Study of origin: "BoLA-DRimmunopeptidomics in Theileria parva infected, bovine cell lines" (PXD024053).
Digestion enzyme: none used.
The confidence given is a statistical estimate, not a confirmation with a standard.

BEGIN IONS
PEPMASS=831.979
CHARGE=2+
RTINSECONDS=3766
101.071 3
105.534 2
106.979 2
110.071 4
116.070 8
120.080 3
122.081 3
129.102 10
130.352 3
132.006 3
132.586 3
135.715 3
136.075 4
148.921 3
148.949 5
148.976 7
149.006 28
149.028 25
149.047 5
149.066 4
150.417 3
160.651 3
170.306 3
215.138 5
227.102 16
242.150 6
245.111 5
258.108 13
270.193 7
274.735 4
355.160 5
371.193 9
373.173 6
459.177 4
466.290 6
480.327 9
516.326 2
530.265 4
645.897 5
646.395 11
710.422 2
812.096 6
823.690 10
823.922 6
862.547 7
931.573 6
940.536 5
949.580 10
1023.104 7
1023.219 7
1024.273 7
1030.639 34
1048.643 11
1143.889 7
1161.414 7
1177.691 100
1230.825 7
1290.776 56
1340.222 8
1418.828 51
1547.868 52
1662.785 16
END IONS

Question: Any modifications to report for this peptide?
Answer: None to report.

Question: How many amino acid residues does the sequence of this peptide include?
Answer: It contains 15 residues.

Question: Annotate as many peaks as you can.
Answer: 116.070 y1 +P, 245.111 y2 +E, 373.173 y3 +Q, 270.193 b2 +LR, 480.327 b4 +PI, 862.547 b8, 949.580 b9 +S, 1048.643 b10 +V, 1177.691 b11 +E, 1290.776 b12 +I, 645.897 b12++, 1418.828 b13 +Q, 1547.868 b14 +E, 227.102 y2-H2O, 355.160 y3-H2O, 931.573 b9-H2O, 466.290 b9-H2O++, 1030.639 b10-H2O, 215.138 IT internal, 242.150 IQ internal, 258.108 QE internal, 371.193 EIQ internal, 101.071 Q immonium

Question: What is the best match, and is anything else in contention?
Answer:
1. LRPIPITASVEIQEP [99%]

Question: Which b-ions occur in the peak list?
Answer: b2, b4, b8, b9, b10, b11, b12, b13 and b14.